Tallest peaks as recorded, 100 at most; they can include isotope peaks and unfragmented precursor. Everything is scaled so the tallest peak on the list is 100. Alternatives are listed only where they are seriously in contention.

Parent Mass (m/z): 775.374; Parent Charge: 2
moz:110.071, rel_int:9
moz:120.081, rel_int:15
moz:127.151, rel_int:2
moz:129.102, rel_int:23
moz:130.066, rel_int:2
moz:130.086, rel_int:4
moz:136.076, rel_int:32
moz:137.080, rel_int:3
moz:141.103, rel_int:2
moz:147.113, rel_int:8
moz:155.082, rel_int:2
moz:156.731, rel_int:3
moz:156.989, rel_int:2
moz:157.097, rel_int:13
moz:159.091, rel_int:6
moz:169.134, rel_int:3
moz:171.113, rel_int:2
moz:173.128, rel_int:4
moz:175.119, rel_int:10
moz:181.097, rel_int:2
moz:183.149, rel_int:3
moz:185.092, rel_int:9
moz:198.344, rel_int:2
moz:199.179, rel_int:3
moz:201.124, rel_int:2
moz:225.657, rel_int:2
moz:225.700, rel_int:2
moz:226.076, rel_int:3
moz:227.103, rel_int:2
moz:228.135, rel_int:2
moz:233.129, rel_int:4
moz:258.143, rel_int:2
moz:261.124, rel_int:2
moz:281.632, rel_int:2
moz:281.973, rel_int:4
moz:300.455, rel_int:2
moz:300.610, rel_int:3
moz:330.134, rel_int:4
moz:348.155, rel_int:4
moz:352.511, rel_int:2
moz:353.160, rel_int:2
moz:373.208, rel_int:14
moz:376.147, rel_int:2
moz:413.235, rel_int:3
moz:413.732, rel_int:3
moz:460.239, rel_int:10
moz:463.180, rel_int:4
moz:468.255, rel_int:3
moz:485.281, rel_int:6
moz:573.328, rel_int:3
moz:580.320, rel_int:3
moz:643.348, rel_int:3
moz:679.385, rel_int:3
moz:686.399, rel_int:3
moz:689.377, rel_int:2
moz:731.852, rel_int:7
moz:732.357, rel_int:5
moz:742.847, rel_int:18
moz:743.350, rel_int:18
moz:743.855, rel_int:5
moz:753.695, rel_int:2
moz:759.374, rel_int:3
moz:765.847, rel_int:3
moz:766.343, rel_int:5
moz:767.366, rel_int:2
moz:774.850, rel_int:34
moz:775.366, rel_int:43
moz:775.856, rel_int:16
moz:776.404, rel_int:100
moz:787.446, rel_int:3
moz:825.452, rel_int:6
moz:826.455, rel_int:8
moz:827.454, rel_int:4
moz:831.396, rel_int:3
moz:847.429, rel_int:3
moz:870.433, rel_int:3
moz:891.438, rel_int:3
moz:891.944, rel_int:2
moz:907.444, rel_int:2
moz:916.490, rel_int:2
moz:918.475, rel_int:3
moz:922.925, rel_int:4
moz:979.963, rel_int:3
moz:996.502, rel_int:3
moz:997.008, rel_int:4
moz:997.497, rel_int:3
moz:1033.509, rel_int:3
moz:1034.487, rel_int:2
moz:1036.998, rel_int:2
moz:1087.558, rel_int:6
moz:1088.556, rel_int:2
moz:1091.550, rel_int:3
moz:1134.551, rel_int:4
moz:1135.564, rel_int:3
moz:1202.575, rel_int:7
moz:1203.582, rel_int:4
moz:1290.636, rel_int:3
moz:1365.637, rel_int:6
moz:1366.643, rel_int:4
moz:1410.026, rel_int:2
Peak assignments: 147.113 = y1; 373.208 = y3; 460.239 = y4; 573.328 = y5; 686.399 = y6; 787.446 = y7; 916.490 = y8; 1087.558 = y10; 1202.575 = y11; 1365.637 = y12; 731.852 = y13^2; 185.092 = b2; 348.155 = b3; 463.180 = b4; 129.102 = y1-18; 130.086 = y1-17; 258.143 = y2-18; 157.097 = a2; 775.366 = prec^2; 376.147 = internal PYD; 136.076 = Imm-Y; 137.080 = Imm-Y isotope; 732.357 = y13^2 isotope; 1088.556 = y10 isotope; 1203.582 = y11 isotope; 1366.643 = y12 isotope
Best hit: SPYDGNETLLSPEK
Estimated probability: 0.99
Modifications: none | Formula: C67H104N16O26 | Calculated monoisotopic mass: 1548.7308 Da | Matched intensity: 35% | Bonds covered: 11 of 13 | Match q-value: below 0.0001 | Organism: Homo sapiens | Precursor neutral mass: 1548.733 Da | Order not shown by the fragments: G5-N6, P12-E13

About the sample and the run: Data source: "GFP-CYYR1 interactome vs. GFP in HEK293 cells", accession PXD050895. The biological material was derived from Homo sapiens. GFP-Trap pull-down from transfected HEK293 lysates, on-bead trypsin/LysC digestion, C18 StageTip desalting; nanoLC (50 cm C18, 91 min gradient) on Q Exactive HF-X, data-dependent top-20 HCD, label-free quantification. Recorded for this sample: strain: HEK293; material: cell lysate; extract: GFP-Trap affinity pull-down. Protein digestion was performed with trypsin. Data were collected with HCD fragmentation on Q Exactive HF-X.